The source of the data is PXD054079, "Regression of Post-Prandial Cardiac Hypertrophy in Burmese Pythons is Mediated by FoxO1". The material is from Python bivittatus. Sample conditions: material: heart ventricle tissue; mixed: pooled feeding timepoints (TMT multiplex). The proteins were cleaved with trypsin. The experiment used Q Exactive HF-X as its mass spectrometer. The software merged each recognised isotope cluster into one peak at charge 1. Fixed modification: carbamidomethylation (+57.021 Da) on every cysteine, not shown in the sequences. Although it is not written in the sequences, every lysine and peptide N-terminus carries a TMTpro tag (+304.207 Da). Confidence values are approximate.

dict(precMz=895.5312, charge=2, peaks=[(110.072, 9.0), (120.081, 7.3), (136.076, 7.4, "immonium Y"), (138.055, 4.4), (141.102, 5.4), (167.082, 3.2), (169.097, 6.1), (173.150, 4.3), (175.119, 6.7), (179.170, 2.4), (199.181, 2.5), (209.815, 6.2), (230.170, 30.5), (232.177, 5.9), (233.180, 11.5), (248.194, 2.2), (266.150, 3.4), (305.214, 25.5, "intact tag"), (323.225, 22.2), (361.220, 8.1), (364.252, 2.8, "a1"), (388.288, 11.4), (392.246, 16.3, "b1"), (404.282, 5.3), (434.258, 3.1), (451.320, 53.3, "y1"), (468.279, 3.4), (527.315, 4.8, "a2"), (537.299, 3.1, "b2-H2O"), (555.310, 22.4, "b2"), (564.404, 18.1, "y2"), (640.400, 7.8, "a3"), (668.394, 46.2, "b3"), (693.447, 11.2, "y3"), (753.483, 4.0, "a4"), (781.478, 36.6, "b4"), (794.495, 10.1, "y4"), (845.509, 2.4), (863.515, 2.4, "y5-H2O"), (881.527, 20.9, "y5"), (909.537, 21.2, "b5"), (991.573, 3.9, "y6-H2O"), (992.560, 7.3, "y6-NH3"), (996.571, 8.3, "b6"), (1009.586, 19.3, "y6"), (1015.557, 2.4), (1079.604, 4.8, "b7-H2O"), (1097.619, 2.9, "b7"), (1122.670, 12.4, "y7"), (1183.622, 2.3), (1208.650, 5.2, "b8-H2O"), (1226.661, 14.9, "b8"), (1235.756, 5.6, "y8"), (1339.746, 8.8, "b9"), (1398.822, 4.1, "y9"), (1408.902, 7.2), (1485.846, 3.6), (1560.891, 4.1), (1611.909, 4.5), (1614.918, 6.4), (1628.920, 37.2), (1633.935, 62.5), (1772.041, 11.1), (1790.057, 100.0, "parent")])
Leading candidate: SYLIQSTELK 0.99
Monoisotopic mass: 1789.0482 Da; Precursor error: -0.2 ppm; Matched intensity: 62%; Bonds covered: 9 of 9; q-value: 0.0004; From protein: Ras and Rab interactor 3 (RIN3, A0A9F5JDI0); Organism: Python bivittatus